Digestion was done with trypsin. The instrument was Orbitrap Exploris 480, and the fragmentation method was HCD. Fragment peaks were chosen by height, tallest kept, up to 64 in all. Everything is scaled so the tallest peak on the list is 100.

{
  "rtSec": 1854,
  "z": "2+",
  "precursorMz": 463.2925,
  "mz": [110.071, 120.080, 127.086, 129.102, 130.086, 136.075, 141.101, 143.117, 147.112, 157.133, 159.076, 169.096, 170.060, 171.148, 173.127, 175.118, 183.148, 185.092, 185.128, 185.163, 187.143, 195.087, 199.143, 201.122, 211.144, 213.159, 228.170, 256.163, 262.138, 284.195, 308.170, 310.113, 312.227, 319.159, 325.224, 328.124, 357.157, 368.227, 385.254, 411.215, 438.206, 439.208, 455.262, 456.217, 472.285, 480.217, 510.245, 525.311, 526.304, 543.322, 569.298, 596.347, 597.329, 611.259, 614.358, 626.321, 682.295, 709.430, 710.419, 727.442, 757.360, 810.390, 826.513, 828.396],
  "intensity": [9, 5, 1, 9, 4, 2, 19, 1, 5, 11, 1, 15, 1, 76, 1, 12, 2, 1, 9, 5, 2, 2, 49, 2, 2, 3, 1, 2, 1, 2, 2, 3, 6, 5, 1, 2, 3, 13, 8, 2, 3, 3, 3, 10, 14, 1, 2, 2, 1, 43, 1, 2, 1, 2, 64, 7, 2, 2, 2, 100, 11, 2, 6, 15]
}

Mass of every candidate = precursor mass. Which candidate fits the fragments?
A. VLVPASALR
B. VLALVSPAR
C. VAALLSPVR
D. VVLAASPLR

Selected: D, VVLAASPLR.

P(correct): 99%
Ions assigned:
m/z 175.118: y1
m/z 385.254: y3
m/z 472.285: y4
m/z 543.322: y5
m/z 614.358: y6
m/z 727.442: y7
m/z 826.513: y8
m/z 199.143: b2
m/z 312.227: b3
m/z 368.227: y3-NH3
m/z 455.262: y4-NH3
m/z 525.311: y5-H2O
m/z 596.347: y6-H2O
m/z 597.329: y6-NH3
m/z 709.430: y7-H2O
m/z 710.419: y7-NH3
m/z 171.148: a2
m/z 157.133: LA-CO internal
m/z 159.076: AS internal
m/z 183.148: PL-CO internal
m/z 185.092: SP internal
m/z 185.128: LA internal
m/z 185.163: VL-CO internal
m/z 211.144: PL internal
m/z 213.159: VL internal
m/z 256.163: LAA internal
m/z 284.195: VLA internal